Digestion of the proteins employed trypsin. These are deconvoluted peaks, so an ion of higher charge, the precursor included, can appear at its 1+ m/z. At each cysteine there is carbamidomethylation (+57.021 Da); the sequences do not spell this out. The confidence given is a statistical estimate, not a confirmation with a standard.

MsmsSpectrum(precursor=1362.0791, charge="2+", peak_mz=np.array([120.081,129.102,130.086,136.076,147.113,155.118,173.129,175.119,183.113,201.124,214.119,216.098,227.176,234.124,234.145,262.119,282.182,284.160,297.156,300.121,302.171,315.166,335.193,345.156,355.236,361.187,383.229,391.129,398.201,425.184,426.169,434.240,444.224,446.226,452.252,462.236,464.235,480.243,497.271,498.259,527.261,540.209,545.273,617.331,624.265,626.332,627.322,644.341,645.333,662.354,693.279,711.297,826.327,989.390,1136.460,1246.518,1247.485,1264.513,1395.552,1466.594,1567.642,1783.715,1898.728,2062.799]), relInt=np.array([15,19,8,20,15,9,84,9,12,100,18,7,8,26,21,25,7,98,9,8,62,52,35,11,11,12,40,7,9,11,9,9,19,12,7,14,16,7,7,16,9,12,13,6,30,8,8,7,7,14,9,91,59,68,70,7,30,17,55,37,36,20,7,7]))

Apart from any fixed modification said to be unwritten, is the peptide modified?
No.

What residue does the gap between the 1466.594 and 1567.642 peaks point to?
The distance between the peaks is 101.048, which fits the residue mass of threonine (T), 101.048.

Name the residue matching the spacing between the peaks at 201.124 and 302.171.
That is a gap of 101.047, so it matches threonine (T) (residue mass 101.048).

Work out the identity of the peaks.
y1 +K = 147.113, y2 +S = 234.145, y3 +T = 335.193, y4 +E = 464.235, y5 +C = 624.265, y6 +S = 711.297, y7 +D = 826.327, y8 +Y = 989.390, y9 +F = 1136.460, y10 +Q = 1264.513, y11 +M = 1395.552, y12 +A = 1466.594, y13 +T = 1567.642, y15 +SE = 1783.715, y16 +D = 1898.728, b2 +TV = 201.124, b3 +T = 302.171, b6 +VNF = 662.354, y1-H2O = 129.102, y1-NH3 = 130.086, y4-H2O = 446.226, y10-NH3 = 1247.485, b2-H2O = 183.113, b3-H2O = 284.160, b4-H2O = 383.229, b5-H2O = 497.271, b5-NH3 = 498.259, b6-H2O = 644.341, a2 = 173.129, internal VN = 214.119, internal NF-CO = 234.124, internal NF = 262.119, internal TVN-H2O = 297.156, internal TVN = 315.166, internal VNF = 361.187, internal CET = 391.129, internal NFY = 425.184, internal FYD = 426.169, internal TVNF = 462.236, internal NFYD = 540.209, imm. F = 120.081, imm. Y = 136.076

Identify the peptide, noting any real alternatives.
* TVTVNFYDSETAMQFYDSCETSK, 99%

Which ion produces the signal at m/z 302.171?
At m/z 302.171 the ion is b3, which denotes the first 3 residues (TVT), charge 1+.

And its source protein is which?
E3 SUMO-protein ligase RanBP2 (LOC118263103, A0A9R0EG43, Spodoptera frugiperda), residues 2929 to 2951 (other genes whose proteins hold it: 1).

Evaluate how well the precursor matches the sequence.
We calculate m/z 1362.0780, so the error is +0.8 ppm.